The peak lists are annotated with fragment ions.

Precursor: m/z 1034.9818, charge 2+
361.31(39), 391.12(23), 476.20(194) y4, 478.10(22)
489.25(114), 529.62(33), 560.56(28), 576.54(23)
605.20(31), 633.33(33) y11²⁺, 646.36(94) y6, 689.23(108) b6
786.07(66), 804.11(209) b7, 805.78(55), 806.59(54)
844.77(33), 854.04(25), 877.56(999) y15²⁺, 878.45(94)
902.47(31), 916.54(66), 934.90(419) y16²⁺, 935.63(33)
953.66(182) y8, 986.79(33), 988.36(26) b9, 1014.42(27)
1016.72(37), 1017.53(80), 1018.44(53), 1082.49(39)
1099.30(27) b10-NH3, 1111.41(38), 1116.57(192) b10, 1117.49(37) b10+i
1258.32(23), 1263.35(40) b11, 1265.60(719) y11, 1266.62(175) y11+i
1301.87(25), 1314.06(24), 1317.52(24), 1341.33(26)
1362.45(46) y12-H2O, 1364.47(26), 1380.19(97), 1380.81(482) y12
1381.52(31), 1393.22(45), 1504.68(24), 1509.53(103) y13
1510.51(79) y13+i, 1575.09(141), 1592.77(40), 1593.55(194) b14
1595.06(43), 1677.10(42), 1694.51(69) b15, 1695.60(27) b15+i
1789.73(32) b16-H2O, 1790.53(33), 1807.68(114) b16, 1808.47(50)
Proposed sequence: SIDPFEDPSQFC[Carbamidomethyl]AVTLSR
Chance of being right: 0.99
Mods: carbamidomethylation on C12
Theoretical neutral mass: 2067.9572 Da
Bond coverage: 12 of 17
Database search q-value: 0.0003

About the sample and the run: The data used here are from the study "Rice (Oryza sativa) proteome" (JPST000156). The analysed material came from Oryza sativa. The sample: material: undifferentiated cultured cells; extract: tryptic digest; fraction: IEF fraction 1. Protease for the digest: trypsin. The spectra were recorded on LTQ Orbitrap. MS2 resolution: low (0.5 m/z tolerance).